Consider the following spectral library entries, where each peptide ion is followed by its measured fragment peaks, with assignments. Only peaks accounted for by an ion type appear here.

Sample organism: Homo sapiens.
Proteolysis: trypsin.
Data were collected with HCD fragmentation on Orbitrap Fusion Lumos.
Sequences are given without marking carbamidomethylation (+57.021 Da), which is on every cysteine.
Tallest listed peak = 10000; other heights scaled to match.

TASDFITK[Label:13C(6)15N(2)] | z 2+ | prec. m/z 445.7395
120.080/4121 "Imm-F"
137.116/1781 "y1-H2O"
145.097/10000 "a2"
155.127/1703 "y1"
173.092/2932 "b2"
215.139/437 "internal-IT"
238.164/625 "y2-H2O"
256.174/3655 "y2"
350.135/3442 "internal-SDF"
369.260/1332 "y3"
421.173/545 "internal-ASDF"
463.221/722 "internal-SDFI"
516.328/1964 "y4"
631.347/806 "y5"
700.376/467 "y6-H2O"
718.388/7725 "y6"
771.416/527 "y7-H2O"
789.425/2310 "y7"
Conf.: 0.99

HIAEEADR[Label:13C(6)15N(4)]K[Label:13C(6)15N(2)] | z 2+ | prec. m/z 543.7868
110.071/2247 "Imm-H"
137.116/576 "y1-H2O"
185.127/459 "internal-IA"
223.155/6771 "a2"
251.150/4247 "b2"
304.177/599 "b3-H2O"
321.237/791 "y2"
534.779/817 "parent-H2O++"
636.346/650 "y5"
765.388/1000 "y6"
818.410/744 "y7-H2O"
836.425/10000 "y7"
949.509/2564 "y8"
Conf.: 0.99

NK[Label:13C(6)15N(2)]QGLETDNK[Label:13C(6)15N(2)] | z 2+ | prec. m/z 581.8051
137.116/8296 "y1-H2O"
155.126/1860 "y1"
233.147/1164 "b2-H2O"
234.132/5432 "b2-NH3"
251.158/4513 "b2"
269.169/6478 "y2"
361.206/1434 "b3-H2O"
379.217/3350 "b3"
384.197/1200 "y3"
485.244/2859 "y4"
524.783/2445 "y9++"
573.288/5097 "parent-NH3++"
614.286/1976 "y5"
784.389/10000 "y7"
877.412/1497 "b8-NH3"
894.433/4929 "b8"
895.425/8165 "y8-NH3"
912.448/6062 "y8"
Conf.: 0.99

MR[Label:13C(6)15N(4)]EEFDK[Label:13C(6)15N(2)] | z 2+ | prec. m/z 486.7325
120.080/2170 "Imm-F"
137.116/3956 "y1-H2O"
155.127/4244 "y1"
270.154/2002 "y2"
281.131/636 "b2-NH3"
417.223/1028 "y3"
427.203/602 "b3"
477.729/1537 "parent-H2O++"
528.250/1459 "y4-H2O"
556.244/5140 "b4"
675.317/2044 "y5"
703.314/2696 "b5"
818.341/10000 "b6"
841.402/565 "y6"
Conf.: 0.99